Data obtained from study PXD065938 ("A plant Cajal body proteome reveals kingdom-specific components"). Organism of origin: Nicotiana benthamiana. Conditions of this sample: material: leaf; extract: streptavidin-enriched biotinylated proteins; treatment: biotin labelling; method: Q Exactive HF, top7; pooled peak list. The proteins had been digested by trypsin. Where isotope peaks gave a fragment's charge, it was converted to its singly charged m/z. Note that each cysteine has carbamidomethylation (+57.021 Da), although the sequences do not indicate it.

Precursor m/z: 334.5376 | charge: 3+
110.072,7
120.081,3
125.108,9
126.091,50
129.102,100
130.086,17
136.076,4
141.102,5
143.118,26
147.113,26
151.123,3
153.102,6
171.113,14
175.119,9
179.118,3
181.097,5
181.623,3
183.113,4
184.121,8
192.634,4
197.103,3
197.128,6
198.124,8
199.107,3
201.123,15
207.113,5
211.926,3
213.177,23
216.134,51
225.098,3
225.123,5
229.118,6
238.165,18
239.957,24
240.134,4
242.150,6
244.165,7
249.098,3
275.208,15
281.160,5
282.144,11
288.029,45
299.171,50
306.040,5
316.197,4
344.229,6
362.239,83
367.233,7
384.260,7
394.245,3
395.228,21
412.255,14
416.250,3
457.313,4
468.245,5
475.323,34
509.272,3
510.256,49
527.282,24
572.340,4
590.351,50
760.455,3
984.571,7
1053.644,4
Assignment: GLGAEVIKSK
Assignment confidence: good, 95%
Lower-ranked matches: none found
Chemical formula: C44H80N12O14 | Mass error: -0.7 ppm | Backbone bonds with an ion: 5 of 9 | Protein match: RNase H type-1 domain-containing protein (LOC107780864, A0A1S3YXN7) | Residues: 219-228 | Measured neutral mass: 1000.591 Da
Ion assignments: 147.113 = y1 | 362.239 = y3 | 181.623 = y3 2+ | 475.323 = y4 | 238.165 = y4 2+ | 416.250 = y8 2+ | 171.113 = b2 | 299.171 = b4 | 527.282 = b6 | 129.102 = y1-H2O | 130.086 = y1-NH3 | 216.134 = y2-H2O | 344.229 = y3-H2O | 457.313 = y4-H2O | 153.102 = b2-H2O | 281.160 = b4-H2O | 509.272 = b6-H2O | 143.118 = a2 | 242.150 = internal LGA